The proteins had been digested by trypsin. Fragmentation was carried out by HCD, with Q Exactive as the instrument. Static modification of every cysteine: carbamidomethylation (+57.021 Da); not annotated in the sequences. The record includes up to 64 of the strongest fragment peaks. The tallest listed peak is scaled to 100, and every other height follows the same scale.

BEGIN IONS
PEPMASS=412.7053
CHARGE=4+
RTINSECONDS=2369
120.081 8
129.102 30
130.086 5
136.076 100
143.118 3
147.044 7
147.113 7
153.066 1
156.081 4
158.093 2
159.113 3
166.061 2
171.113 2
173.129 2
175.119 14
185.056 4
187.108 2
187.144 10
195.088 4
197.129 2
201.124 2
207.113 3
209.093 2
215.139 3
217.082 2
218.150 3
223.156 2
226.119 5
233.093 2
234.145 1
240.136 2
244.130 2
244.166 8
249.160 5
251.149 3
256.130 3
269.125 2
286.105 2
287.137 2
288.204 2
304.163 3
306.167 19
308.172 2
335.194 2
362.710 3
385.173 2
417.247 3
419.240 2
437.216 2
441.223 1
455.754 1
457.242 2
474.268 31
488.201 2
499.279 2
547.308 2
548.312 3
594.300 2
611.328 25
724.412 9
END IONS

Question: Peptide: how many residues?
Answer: The peptide has 14 residues.

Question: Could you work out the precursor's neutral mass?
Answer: The m/z less the proton mass (1.00728), all multiplied by 4, is 1646.792 Da.

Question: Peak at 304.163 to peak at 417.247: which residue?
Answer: Gap of 113.084 observed, consistent with residue mass 113.084 for leucine or isoleucine (L/I).

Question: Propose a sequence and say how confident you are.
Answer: YDDKESSVIHGIER (prob. 99%)

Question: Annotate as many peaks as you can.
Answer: imm Y 136.076, int(GI-CO) 143.118, y1-NH3 158.093, int(SV-CO) 159.113, int(GI) 171.113, y1 175.119, int(SV) 187.108, int(HG) 195.088, int(ES) 217.082, int(IH-CO) 223.156, int(DK) 244.130, int(IH) 251.149, y2-NH3 287.137, y2 304.163, y5 2+ 306.167, int(IHG) 308.172, y6 2+ 362.710, y3 417.247, int(HGIE) 437.216, y12 3+ 457.242, y4 474.268, int(DDKE) 488.201, y9 2+ 499.279, y5-NH3 594.300, y5 611.328, y6 724.412

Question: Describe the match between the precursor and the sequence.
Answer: A theoretical m/z of 412.7048 puts the error at +1.3 ppm.

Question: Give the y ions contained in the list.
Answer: y1, y2, y3, y4, y5, y6, y9 and y12.

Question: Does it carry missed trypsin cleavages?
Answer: After K4; 1 in total.

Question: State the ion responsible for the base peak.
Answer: For m/z 136.076, the assignment is imm Y: the immonium ion of tyrosine.